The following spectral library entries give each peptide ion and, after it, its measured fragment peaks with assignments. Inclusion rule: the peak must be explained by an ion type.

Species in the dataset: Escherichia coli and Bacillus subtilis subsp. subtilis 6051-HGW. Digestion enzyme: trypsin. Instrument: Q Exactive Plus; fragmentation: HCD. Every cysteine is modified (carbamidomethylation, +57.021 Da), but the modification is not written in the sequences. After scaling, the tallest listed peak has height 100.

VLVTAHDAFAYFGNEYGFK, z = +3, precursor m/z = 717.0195
814.376,100 "y7+"
1025.540,69 "b10+"
961.439,58 "y8+"
185.165,41 "a2+"
514.268,32 "y4+"
954.504,28 "b9+"
1188.608,27 "b11+"
351.204,27 "y3+"
1124.508,25 "y9+"
213.160,23 "b2+"
807.436,20 "b8+"
736.398,16 "b7+"
643.304,14 "y5+"
757.354,7 "y6+"
294.181,6 "y2+"
1195.535,6 "y10+"
1342.621,5 "y11+"
1528.659,5 "y13+"
310.151,4 "int(TAH)"
968.953,4 "y17++"
833.362,4 "y14++"
324.131,3 "int(AHD)"
Reliability: 99%

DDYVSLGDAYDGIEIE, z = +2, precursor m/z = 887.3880
136.076,100 "imm Y"
394.124,61 "b3+"
261.144,41 "y2+"
148.060,40 "y1+"
493.192,16 "b4+"
231.061,12 "b2+"
243.134,12 "y2-H2O+"
415.182,12 "int(DGIE)"
562.213,9 "b5-H2O+"
130.050,9 "y1-H2O+"
300.155,8 "int(GIE)"
675.294,8 "b6-H2O+"
286.140,7 "int(LGD)"
366.130,7 "a3+"
373.173,6 "int(SLGD)"
580.224,6 "b5+"
465.198,5 "a4+"
1271.511,5 "b12+"
936.401,5 "b9+"
203.065,5 "a2+"
Reliability: 99%

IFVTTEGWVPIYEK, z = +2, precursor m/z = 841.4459
649.355,100 "y5+"
261.160,69 "b2+"
233.165,58 "a2+"
991.521,28 "y8+"
120.081,27 "imm F"
439.219,22 "y3+"
1322.662,21 "y11+"
748.424,19 "y6+"
1221.610,14 "y10+"
1421.735,13 "y12+"
1120.576,12 "y9+"
360.228,11 "b3+"
503.252,9 "int(PIYE)"
201.124,8 "int(VT)"
934.497,8 "y7+"
147.113,8 "y1+"
461.277,6 "b4+"
330.182,6 "int(FVT-H2O)"
219.149,5 "int(FV-CO)"
276.155,5 "y2+"
348.191,5 "int(FVT)"
258.145,5 "y2-H2O+"
374.207,5 "int(PIY)"
631.346,5 "y5-H2O+"
211.144,4 "int(PI)"
443.267,4 "b4-H2O+"
185.092,4 "int(TT-H2O)"
136.075,4 "imm Y"
183.149,4 "int(PI-CO)"
231.097,4 "int(TE)"
130.086,3 "y1-NH3+"
247.143,3 "int(FV)"
203.102,2 "int(TT)"
Reliability: 99%